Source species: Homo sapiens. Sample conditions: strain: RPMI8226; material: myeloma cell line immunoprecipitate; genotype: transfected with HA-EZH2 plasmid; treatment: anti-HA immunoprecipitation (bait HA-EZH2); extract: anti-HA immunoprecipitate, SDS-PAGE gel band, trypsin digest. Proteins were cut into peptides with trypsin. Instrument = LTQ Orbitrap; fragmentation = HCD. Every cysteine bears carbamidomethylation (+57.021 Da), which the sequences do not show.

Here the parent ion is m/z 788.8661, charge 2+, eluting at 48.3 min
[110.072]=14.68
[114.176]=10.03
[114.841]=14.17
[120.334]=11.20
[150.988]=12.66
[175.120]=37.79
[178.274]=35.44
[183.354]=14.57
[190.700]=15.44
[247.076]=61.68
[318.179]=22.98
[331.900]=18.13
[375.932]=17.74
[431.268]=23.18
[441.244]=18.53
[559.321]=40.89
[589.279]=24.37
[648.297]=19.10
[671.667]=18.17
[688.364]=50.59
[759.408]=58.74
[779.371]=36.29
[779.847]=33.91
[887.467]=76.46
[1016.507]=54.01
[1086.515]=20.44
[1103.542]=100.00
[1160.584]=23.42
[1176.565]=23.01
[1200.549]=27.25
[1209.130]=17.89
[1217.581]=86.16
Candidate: MDLNSEQAEQLE[Methyl]R
Match confidence: 0.90
Alternatives: -
Molecular formula: C63H105N19O26S; Monoisotopic mass: 1575.7199 Da; Precursor mass error: -1.4 ppm; Intensity explained: 64%; Bond coverage: 11 of 12; Organism: Homo sapiens; Precursor neutral mass: 1575.718 Da; Order not fixed by the main ion series: M1-D2
Identified fragments:
[110.072]=14.68 = ?
[114.176]=10.03 = ?
[114.841]=14.17 = ?
[120.334]=11.20 = ?
[150.988]=12.66 = ?
[175.120]=37.79 = y1
[178.274]=35.44 = ?
[183.354]=14.57 = ?
[190.700]=15.44 = ?
[247.076]=61.68 = b2
[318.179]=22.98 = y2
[331.900]=18.13 = ?
[375.932]=17.74 = ?
[431.268]=23.18 = y3
[441.244]=18.53 = ?
[559.321]=40.89 = y4
[589.279]=24.37 = ?
[648.297]=19.10 = ?
[671.667]=18.17 = ?
[688.364]=50.59 = y5
[759.408]=58.74 = y6
[779.371]=36.29 = ?
[779.847]=33.91 = ?
[887.467]=76.46 = y7
[1016.507]=54.01 = y8
[1086.515]=20.44 = y9-17
[1103.542]=100.00 = y9
[1160.584]=23.42 = ?
[1176.565]=23.01 = ?
[1200.549]=27.25 = y10-17
[1209.130]=17.89 = ?
[1217.581]=86.16 = y10